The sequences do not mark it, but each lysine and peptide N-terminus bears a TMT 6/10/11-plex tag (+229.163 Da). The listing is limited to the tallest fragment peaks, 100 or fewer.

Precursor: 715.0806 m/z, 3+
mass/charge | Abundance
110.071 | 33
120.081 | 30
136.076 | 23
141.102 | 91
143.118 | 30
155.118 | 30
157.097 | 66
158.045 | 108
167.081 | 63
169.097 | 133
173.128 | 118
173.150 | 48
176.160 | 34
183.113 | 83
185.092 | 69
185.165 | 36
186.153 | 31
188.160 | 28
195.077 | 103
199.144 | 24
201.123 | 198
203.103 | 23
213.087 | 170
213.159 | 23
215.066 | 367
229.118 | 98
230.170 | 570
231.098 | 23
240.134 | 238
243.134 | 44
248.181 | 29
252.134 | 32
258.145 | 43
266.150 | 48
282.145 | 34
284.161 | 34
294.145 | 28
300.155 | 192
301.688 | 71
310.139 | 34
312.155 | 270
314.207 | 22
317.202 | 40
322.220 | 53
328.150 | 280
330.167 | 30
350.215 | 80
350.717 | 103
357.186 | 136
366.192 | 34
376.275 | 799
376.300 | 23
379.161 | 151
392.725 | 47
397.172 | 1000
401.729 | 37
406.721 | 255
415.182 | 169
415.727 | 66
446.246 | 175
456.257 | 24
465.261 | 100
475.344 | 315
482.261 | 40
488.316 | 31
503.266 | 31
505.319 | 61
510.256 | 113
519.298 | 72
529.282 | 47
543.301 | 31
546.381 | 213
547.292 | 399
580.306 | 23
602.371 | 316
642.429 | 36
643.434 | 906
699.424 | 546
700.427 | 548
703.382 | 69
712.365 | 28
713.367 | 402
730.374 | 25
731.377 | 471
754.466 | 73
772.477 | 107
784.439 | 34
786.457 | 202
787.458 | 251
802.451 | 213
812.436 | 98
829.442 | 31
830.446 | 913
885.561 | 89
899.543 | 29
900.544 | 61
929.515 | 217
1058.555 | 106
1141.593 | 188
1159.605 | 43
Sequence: SETPSVVETVLEPAVK, very strong
Elemental formula: C90[13C]8H165N19[15N]2O31
Calculated monoisotopic mass: 2142.2189 Da
Mass error: +0.5 ppm
Backbone bonds with an ion: 14 of 15
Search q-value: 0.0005
Measured neutral mass: 2142.220 Da
Explained peaks: 376.275 -> y1+, 475.344 -> y2+, 546.381 -> y3+, 643.434 -> y4+, 322.220 -> y4++, 772.477 -> y5+, 885.561 -> y6+, 317.202 -> b1+, 446.246 -> b2+, 547.292 -> b3+, 731.377 -> b5+, 830.446 -> b6+, 929.515 -> b7+, 1058.555 -> b8+, 1159.605 -> b9+, 754.466 -> y5-H2O+, 529.282 -> b3-H2O+, 713.367 -> b5-H2O+, 812.436 -> b6-H2O+, 1141.593 -> b9-H2O+, 519.298 -> a3+, 703.382 -> a5+, 802.451 -> a6+, 266.150 -> int PSV-H2O, 284.161 -> int PSV, 310.139 -> int ETP-H2O, 312.155 -> int VET-H2O, 314.207 -> int TVL, 328.150 -> int ETP, 330.167 -> int VET, 415.182 -> int ETPS, 230.170 -> tag ion

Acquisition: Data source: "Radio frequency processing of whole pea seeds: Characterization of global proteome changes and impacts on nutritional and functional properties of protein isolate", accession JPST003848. The sample is from Lathyrus oleraceus subsp. oleraceus. Sample conditions: material: seed protein isolate. Proteins were cut into peptides with trypsin. Spectra were acquired by HCD fragmentation; the instrument was Q Exactive.